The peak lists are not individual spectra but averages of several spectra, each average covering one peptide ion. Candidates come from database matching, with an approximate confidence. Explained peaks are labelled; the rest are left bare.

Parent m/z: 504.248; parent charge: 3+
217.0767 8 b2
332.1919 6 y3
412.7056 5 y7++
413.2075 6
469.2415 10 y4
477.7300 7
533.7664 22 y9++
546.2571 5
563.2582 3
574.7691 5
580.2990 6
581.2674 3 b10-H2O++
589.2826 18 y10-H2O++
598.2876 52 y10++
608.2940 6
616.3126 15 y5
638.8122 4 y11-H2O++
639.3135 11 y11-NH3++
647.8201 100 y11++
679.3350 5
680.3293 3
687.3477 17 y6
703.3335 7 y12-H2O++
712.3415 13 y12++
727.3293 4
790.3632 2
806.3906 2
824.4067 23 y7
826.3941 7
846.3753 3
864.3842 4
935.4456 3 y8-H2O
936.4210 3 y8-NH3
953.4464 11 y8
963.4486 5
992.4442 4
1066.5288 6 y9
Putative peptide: SEVELEHAFHQGK [99%]
PTMs: none
Chemical formula: C66H99N19O22
Monoisotopic mass: 1509.7212 Da
Share of listed intensity explained: 81%
Residues whose order the peaks leave open: Q11-K13

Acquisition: Origin (species): Zea mays. Precursor fragmentation: CID.